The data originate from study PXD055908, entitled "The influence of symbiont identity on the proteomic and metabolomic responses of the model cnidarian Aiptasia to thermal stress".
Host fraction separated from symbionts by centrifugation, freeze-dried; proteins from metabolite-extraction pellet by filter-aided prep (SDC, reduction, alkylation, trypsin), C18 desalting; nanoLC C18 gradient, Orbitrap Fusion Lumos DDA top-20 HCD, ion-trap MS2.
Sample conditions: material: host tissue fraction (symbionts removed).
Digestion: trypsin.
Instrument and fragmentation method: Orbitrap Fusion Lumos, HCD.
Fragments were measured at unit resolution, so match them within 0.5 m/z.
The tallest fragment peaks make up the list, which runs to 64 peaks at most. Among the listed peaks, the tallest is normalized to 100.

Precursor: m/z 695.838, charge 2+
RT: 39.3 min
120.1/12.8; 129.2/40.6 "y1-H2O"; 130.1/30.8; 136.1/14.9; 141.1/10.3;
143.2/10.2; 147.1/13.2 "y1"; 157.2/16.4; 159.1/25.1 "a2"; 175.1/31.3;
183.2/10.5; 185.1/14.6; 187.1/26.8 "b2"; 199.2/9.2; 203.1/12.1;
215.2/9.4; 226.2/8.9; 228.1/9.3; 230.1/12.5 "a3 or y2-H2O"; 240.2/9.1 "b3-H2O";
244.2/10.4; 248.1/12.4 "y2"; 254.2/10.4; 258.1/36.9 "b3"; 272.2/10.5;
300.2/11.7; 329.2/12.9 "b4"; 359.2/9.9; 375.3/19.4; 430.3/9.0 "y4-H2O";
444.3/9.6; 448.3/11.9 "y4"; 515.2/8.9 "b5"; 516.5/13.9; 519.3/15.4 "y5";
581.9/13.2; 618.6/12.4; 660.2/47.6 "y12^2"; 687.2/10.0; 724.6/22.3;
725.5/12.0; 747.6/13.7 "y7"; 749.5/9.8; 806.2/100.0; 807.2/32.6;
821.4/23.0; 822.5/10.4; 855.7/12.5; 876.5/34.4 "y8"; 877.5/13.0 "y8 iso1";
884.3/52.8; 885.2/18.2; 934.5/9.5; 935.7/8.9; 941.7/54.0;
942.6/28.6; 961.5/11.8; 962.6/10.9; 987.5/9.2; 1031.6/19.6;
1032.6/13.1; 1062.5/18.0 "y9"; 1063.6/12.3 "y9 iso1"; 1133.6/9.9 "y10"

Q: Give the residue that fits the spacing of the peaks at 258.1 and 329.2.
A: Between the peaks lies a gap of 71.1, matching alanine (A), for which the residue mass is 71.0.

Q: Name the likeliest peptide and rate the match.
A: ADAAE(+57.02)EEVASLTK (strong)

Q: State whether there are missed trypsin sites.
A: It has none.

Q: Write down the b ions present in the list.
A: b2, b3, b4 and b5.

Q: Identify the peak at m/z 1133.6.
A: The peak at m/z 1133.6 is y10: the last 10 residues (AEEEVASLTK), charge 1+.